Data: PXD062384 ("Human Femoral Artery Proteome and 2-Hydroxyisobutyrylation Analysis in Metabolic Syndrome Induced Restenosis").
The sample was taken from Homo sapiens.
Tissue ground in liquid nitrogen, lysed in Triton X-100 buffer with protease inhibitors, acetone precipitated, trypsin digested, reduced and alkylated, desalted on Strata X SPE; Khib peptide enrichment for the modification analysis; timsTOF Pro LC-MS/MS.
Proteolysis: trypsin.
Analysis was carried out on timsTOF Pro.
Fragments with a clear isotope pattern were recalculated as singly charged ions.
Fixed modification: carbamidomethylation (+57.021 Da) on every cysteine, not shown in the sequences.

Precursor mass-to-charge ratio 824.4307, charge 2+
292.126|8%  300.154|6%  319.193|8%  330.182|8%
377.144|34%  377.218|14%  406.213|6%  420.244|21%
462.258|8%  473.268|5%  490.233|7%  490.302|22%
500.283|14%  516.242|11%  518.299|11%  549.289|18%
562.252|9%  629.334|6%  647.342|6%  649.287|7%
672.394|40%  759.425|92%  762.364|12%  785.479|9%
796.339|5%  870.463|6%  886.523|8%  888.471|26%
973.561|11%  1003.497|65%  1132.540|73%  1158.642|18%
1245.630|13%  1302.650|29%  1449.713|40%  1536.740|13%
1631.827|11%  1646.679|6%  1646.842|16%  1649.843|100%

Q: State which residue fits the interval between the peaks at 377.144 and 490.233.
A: Gap: 113.089 | Match: leucine or isoleucine (L/I) | Residue mass: 113.084

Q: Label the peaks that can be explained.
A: y4 462.258 | y6 672.394 | y7 785.479 | y8 886.523 | y9 973.561 | y11 1158.642 | b3 377.144 | b4 490.233

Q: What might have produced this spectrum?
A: NDFIGQSTIPLN(+0.98)SLK
Confidence in the match: 0.90
Close rivals: none close

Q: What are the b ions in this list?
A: b3 and b4.

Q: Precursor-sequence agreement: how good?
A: Taking 824.4331 as the calculated m/z, the error equals -2.9 ppm.

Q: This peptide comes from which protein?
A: 1-phosphatidylinositol 4,5-bisphosphate phosphodiesterase delta-1 (PLCD1, P51178), residues 713 to 727.

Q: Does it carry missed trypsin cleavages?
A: No, none.